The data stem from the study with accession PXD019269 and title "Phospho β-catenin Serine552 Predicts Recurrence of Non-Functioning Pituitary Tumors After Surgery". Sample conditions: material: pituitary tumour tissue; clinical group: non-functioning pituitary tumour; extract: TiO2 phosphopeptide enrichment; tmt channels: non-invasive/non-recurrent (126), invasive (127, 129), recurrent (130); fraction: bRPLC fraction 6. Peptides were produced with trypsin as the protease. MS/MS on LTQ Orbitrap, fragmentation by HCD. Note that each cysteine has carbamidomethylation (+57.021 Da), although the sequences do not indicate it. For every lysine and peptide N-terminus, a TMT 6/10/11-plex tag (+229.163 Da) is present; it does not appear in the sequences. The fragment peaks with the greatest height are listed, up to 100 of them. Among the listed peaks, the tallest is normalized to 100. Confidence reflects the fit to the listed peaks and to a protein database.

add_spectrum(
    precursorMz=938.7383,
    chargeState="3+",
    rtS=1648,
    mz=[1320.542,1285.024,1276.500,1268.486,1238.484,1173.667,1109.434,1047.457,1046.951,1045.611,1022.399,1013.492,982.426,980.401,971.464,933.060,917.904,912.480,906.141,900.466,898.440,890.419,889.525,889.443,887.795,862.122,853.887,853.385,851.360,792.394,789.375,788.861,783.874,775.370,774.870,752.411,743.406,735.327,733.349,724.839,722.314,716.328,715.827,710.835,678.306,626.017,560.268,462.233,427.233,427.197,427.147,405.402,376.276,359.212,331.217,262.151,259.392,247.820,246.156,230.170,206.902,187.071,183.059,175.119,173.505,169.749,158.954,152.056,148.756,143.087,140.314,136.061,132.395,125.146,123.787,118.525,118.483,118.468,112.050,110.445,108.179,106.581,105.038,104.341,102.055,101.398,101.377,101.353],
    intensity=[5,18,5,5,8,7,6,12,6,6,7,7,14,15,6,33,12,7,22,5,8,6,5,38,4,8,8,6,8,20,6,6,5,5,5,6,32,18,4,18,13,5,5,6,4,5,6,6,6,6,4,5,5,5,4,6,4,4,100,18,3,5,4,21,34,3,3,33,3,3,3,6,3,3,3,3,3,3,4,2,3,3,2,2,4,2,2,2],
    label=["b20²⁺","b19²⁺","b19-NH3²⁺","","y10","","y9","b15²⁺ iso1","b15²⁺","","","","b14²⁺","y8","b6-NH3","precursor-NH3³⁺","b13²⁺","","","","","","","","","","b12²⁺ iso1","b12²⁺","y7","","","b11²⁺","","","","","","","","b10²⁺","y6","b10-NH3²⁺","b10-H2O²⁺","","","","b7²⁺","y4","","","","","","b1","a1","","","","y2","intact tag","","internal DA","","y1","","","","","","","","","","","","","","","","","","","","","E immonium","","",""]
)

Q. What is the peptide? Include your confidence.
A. ESRQEEMNSQQEEEEMETDAR
Probability: 0.99

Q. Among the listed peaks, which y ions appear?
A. y1, y2, y4, y6, y7, y8, y9 and y10.